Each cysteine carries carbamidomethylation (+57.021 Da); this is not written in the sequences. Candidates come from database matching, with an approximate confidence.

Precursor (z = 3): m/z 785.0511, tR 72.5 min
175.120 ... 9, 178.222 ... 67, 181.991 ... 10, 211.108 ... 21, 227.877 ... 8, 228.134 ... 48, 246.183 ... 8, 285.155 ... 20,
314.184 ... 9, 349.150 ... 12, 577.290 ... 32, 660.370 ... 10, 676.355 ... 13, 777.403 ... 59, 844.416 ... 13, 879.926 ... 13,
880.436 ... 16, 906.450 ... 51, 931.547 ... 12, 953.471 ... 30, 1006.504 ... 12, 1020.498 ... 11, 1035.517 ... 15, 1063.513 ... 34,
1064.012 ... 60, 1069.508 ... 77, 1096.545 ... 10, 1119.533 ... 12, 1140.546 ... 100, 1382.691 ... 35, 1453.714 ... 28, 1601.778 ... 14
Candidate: VQGYFASFAK(gg)AYETVCK(gg)R
Chance of being right: 50%
Measured neutral mass: 2352.131 Da
Peak labels: 175.120 [y1] | 211.108 [b2-NH3] | 228.134 [b2] | 285.155 [b3] | 314.184 [internal AK(gg)] | 349.150 [internal QGY] | 577.290 [y3] | 676.355 [y4] | 777.403 [y5] | 844.416 [y12²⁺] | 879.926 [y13²⁺] | 880.436 [b15-NH3²⁺] | 906.450 [y6] | 953.471 [y14²⁺] | 1063.513 [y16²⁺] | 1064.012 [y16²⁺ 13C] | 1069.508 [y7] | 1140.546 [y8] | 1382.691 [y9] | 1453.714 [y10]

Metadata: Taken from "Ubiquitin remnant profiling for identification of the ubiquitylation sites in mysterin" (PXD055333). Sample species: Homo sapiens. Sample details: strain: HEK293T; material: cells; genotype: mysterin RING finger and RZ finger mutant (H4014N/H4509A) overexpression; extract: K-ε-GG ubiquitin remnant peptide enrichment. Proteolysis: trypsin. Run on Orbitrap Fusion Lumos, fragmented with HCD.